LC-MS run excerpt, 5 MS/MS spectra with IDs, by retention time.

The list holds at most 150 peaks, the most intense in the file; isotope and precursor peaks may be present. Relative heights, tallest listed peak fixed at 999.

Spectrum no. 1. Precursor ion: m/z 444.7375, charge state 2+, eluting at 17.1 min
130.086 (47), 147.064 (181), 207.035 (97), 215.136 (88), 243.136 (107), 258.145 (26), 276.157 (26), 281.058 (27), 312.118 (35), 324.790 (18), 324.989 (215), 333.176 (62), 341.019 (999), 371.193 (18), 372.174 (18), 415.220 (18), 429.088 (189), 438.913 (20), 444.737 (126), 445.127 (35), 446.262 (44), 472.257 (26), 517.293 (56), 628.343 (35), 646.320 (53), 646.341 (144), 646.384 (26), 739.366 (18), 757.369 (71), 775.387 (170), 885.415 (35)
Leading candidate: IEEALGEK, 99%
Modified residues: none
Error: +0.5 ppm
Labelled peaks: 130.086 (y1-NH3); 215.136 (a2); 243.136 (b2); 258.145 (y2-H2O); 276.157 (y2); 333.176 (y3); 371.193 (int(EALG)); 372.174 (b3); 444.737 (precursor++); 517.293 (y5); 646.341 (y6); 757.369 (y7-H2O); 775.387 (y7)

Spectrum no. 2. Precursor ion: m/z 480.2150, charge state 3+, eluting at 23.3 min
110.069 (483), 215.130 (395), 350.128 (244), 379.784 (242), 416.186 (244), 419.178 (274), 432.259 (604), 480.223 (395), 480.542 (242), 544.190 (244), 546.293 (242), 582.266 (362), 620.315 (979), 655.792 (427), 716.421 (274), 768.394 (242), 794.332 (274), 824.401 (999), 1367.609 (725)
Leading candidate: AGM[Oxidation]DSHGFGMASVR, 90%
Modified residues: oxidation on M3
Error: +7.1 ppm
Labelled peaks: 110.069 (Imm-H); 432.259 (y4); 582.266 (y11++); 620.315 (y6); 655.792 (y12++); 824.401 (y8); 1367.609 (y13)

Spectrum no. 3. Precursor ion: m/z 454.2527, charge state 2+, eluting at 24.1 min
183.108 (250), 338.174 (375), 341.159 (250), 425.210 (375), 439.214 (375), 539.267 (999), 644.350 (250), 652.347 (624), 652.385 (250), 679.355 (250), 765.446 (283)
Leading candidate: AAILNYSR, 90%
Modified residues: none
Error: -1.6 ppm
Labelled peaks: 425.210 (y3); 539.267 (y4); 652.347 (y5)

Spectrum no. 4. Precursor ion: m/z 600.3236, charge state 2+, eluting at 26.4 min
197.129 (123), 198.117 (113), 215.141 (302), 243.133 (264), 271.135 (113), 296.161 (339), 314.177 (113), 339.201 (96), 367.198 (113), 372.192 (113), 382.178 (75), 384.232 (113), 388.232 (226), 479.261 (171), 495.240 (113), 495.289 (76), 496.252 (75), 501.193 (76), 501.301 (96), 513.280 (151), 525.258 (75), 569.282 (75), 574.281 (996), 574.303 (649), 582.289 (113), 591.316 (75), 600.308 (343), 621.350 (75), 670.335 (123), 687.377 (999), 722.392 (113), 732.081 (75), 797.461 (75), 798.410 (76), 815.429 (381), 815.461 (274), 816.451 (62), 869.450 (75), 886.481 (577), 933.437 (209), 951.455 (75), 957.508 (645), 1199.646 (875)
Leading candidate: ELAAQIGENVR, 99%
Modified residues: none
Error: +1.7 ppm
Labelled peaks: 215.141 (a2); 243.133 (b2); 296.161 (b3-H2O); 314.177 (b3); 367.198 (b4-H2O); 388.232 (y3); 479.261 (y9++); 496.252 (b5-NH3); 574.303 (y5); 591.316 (precursor-H2O++); 687.377 (y6); 798.410 (y7-NH3); 815.429 (y7); 869.450 (y8-NH3); 886.481 (y8); 957.508 (y9); 1199.646 (precursor)

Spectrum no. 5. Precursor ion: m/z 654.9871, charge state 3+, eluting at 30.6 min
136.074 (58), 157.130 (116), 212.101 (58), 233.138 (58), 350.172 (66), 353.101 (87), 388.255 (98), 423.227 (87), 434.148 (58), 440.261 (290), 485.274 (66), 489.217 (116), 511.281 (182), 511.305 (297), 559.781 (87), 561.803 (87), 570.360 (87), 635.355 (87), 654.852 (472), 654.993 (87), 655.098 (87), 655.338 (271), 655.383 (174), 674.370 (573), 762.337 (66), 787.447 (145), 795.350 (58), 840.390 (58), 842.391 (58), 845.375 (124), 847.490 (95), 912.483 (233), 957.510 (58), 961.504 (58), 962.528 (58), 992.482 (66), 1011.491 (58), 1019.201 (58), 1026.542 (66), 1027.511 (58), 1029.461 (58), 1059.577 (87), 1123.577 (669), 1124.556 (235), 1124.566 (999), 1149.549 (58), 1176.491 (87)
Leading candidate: VALQGNM[Oxidation]DPSM[Oxidation]LYAPPAR, 90%
Modified residues: oxidation on M7 and oxidation on M11
Error: +2.8 ppm
Labelled peaks: 136.074 (Imm-Y); 423.227 (y4-NH3); 440.261 (y4); 511.305 (y5); 559.781 (y10++); 674.370 (y6); 787.447 (y7); 840.390 (y15++); 845.375 (b8); 957.510 (y9-CH4SO); 1029.461 (b10); 1176.491 (b11)

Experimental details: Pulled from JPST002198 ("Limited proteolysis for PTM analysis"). Proteolytic enzyme: trypsin. The measurements were made on TripleTOF 5600.